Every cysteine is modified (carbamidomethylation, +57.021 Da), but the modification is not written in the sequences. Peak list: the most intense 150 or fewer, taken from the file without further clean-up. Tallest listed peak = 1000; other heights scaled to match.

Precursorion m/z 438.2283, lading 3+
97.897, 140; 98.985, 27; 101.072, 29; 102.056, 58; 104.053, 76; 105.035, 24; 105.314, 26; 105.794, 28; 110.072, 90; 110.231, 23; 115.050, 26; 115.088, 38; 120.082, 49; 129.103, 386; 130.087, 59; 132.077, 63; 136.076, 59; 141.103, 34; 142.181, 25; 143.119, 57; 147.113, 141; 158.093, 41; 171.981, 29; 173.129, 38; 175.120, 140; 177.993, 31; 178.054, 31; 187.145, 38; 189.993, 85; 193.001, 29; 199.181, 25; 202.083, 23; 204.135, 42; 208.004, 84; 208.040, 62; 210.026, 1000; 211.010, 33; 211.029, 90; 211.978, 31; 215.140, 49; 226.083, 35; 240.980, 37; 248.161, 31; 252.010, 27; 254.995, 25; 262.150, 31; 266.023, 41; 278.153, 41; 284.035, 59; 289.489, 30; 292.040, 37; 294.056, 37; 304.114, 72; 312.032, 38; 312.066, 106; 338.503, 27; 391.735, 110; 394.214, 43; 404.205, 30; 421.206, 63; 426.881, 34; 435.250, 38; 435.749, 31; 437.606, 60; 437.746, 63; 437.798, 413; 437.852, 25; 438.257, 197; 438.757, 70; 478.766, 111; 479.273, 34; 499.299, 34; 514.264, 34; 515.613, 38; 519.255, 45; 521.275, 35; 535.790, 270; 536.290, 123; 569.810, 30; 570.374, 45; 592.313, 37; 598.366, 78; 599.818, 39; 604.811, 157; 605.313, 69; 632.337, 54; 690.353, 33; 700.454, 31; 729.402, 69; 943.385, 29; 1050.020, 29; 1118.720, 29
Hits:
* NQNSSGPRLPSR, 99%
Modified residues: none
Theoretical neutral mass: 1311.6644 Da
Error: -1.0 ppm
Bond coverage: 8 of 11
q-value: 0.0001
Residues whose order the peaks leave open: G6-R8, L9-P10
Annotated peaks: 101.07 is Imm-Q, 158.09 is y1-NH3, 175.12 is y1, 226.08 is b2-NH3, 262.15 is y2, 391.74 is y7²⁺, 421.21 is b8²⁺, 435.25 is y8²⁺, 435.75 is y8²⁺ isotope, 478.77 is y9²⁺, 535.79 is y10²⁺, 536.29 is y10²⁺ isotope, 599.82 is y11²⁺

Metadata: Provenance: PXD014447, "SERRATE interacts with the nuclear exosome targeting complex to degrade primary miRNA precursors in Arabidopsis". The sample originates from Arabidopsis thaliana. Digestion: trypsin. The measurements were made on Q Exactive.